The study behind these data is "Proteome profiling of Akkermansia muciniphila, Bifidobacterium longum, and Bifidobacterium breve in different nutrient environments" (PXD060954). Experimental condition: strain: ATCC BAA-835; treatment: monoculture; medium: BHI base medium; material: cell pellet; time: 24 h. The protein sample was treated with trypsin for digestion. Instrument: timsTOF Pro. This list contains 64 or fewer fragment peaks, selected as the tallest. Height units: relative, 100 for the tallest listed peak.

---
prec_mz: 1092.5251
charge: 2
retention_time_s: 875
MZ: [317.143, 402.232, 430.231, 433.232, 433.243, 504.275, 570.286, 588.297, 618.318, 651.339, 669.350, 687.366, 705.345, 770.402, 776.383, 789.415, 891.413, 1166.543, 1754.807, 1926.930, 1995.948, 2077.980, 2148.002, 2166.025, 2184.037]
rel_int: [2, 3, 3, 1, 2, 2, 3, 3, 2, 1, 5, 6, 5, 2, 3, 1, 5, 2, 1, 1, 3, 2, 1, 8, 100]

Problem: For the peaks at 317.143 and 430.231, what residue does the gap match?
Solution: Spacing 113.088 -> leucine or isoleucine (L/I), residue mass 113.084.

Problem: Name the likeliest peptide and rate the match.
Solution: STAGIGTVTTEQFDASNAQTGK
Certainty: 0.99
Other contenders: none found

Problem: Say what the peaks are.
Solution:
  2184.037 parent
  687.366 b8
  669.350 b8-18
  891.413 y9
  705.345 y7
  570.286 b7-18
  430.231 b5
  1995.948 y20
  776.383 y8
  402.232 a5
  588.297 b7
  1166.543 y11
  504.275 y5
  618.318 y6
  317.143 b4
  770.402 b9-18
  433.243 y4
  1754.807 y17

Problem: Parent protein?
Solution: Outer membrane autotransporter barrel domain protein (Amuc_0687, B2UPY9), residues 239 to 260.

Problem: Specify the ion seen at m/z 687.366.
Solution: m/z: 687.366 | Ion: b8 | Description: the first 8 residues (STAGIGTV), charge 1+

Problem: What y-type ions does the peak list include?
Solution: y4, y5, y6, y7, y8, y9, y11, y17 and y20.